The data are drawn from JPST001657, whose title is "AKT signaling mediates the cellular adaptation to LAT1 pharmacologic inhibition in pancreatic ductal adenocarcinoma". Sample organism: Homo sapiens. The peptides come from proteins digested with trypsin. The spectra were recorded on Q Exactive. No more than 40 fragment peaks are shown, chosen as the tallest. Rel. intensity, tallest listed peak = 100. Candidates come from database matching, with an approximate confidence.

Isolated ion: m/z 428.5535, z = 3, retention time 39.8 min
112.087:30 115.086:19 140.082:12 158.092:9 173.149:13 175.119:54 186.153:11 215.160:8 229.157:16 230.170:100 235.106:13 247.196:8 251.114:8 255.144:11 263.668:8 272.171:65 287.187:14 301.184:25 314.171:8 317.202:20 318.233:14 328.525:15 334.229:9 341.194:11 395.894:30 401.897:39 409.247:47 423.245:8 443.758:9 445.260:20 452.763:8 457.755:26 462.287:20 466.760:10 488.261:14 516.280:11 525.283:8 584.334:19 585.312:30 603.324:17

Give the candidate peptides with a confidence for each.
[+229.1629]-SQRPFS[+79.9663]PR
ID confidence: confident, 99%

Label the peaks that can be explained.
230.170 is intact tag | 272.171 is y2 | 175.119 is y1 | 585.312 is y5-H3PO4 | 395.894 is precursor-H3PO4+++ | 112.087 is imm R-NH3 | 457.755 is b6-H3PO4++ | 301.184 is b3++ | 317.202 is b1 | 445.260 is b2 | 584.334 is b3-NH3 | 488.261 is y4-H3PO4 | 255.144 is y2-NH3 | 341.194 is y3-H3PO4 | 158.092 is y1-NH3 | 423.245 is b5++

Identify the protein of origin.
Leucine zipper protein 1 (LUZP1, Q86V48), residues 740 to 747.